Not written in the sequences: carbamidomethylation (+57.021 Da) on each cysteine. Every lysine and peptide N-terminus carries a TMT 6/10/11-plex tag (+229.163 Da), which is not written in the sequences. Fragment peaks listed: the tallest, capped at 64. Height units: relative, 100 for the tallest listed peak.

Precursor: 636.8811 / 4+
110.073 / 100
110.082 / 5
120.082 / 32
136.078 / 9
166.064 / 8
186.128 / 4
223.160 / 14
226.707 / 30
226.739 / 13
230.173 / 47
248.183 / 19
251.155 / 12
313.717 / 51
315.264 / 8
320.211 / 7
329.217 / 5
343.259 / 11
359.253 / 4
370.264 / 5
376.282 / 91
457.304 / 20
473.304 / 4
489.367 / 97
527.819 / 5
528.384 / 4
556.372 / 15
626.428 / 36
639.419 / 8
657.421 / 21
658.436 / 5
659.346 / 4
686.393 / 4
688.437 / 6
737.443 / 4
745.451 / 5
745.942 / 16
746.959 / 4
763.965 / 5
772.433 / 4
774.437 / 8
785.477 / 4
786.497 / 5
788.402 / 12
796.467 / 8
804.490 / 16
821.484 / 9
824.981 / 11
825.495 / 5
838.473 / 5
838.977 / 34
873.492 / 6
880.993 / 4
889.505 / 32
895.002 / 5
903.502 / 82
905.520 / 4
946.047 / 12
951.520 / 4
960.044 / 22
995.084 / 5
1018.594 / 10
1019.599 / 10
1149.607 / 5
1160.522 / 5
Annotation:
376.282	y1 +K
489.367	y2 +I
626.428	y3 +H
313.717	y3^2+
370.264	y4^2+ +I
527.819	y7^2+ +GEE
763.965	y9^2+ +KD
821.484	y10^2+ +D
995.084	y13^2+ +TFV
343.259	b1 +I
457.304	b2 +N
556.372	b3 +V
657.421	b4 +T
804.490	b5 +F
1018.594	b7 +VD
688.437	b8^2+ +K
745.942	b9^2+ +D
838.977	b11^2+ +GE
903.502	b12^2+ +E
960.044	b13^2+ +I
359.253	y1-NH3
639.419	b4-H2O
786.497	b5-H2O
737.443	b9-NH3^2+
895.002	b12-NH3^2+
951.520	b13-NH3^2+
315.264	a1
528.384	a3
223.160	int. IH-CO
251.155	int. IH
473.304	int. DK
110.073	imm H
120.082	imm F
230.173	intact tag
658.436	b4 13C
1019.599	b7 13C
Putative peptide: INVTFVDKDGEEIHIK
Confidence: high
Formula: C107[13C]12H193N24[15N]3O33; Backbone bonds with an ion: 14 of 15; Neutral mass: 2543.495 Da

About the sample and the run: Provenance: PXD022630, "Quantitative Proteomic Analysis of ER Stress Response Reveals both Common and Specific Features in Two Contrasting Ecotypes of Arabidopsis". This sample is of Arabidopsis thaliana origin. Sample details: material: whole seedlings. The peptides result from digestion with trypsin. Fragmentation by HCD; spectra measured on Q Exactive.